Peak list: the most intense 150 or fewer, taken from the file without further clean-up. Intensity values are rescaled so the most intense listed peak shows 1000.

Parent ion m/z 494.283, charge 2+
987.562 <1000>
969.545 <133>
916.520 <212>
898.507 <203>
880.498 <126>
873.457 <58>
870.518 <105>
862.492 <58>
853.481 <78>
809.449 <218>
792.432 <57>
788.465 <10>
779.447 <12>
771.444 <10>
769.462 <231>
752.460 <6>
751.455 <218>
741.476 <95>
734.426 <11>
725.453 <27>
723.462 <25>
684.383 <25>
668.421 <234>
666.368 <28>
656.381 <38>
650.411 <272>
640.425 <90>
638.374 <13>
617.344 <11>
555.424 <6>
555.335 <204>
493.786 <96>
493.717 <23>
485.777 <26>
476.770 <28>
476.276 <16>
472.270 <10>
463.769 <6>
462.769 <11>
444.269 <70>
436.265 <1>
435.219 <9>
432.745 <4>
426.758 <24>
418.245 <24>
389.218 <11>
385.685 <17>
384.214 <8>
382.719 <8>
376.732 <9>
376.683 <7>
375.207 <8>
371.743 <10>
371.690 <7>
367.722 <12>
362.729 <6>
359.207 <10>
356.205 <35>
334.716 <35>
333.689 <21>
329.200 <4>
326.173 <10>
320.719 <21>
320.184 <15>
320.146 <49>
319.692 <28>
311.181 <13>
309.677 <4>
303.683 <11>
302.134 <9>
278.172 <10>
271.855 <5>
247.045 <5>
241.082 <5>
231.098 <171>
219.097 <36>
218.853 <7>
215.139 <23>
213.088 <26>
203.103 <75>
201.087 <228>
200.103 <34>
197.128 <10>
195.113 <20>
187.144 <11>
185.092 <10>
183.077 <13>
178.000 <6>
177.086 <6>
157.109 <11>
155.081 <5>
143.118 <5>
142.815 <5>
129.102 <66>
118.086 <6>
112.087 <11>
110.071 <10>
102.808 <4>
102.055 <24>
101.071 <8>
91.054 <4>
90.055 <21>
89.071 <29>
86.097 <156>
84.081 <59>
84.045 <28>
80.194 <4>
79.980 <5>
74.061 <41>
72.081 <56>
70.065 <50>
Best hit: AQRAKLTEA
Est. probability: 99%
Modified residues: none
Formula: C41H74N14O14
Backbone bonds with an ion: 7 of 8
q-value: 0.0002
Protein match: Paired box protein Pax-3 (PAX3, P23760)
Precursor neutral mass: 986.551 Da
Order taken from the database: A4-K5
Peak annotations:
y1 +A 90.055
y2 +E 219.097
y3 +T 320.146
y7 788.465
y8 +Q 916.520
b2 +AQ 200.103
b3 +R 356.205
b5 +AK 555.335
b5++ 278.172
b6 +L 668.421
b6++ 334.716
b7 +T 769.462
b8 +E 898.507
y2-H2O 201.087
y3-H2O 302.134
y7-NH3 771.444
b2-NH3 183.077
b6-H2O 650.411
b7-H2O 751.455
b8-H2O 880.498
a6 640.425
a7 741.476
a8 870.518
precursor-NH3++ 485.777
precursor 987.562
int. LT-CO 187.144
int. LT-H2O 197.128
int. TE-CO 203.103
int. TE-H2O 213.088
int. LT 215.139
int. TE 231.098
imm(T) 74.061
imm(E-H2O) 84.045
imm(K-NH3) 84.081
imm(L/I) 86.097
imm(Q) 101.071
imm(E) 102.055
imm(R-NH3) 112.087
b7-H2O 13C 752.460

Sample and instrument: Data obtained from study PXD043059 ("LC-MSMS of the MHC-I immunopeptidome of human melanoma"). Sample from Homo sapiens. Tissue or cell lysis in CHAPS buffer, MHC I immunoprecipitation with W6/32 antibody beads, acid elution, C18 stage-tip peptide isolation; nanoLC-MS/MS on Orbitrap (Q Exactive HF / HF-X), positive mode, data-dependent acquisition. Experimental condition: extract: MHC class I immunoprecipitated peptides. Digestion: none; peptides measured without protease treatment.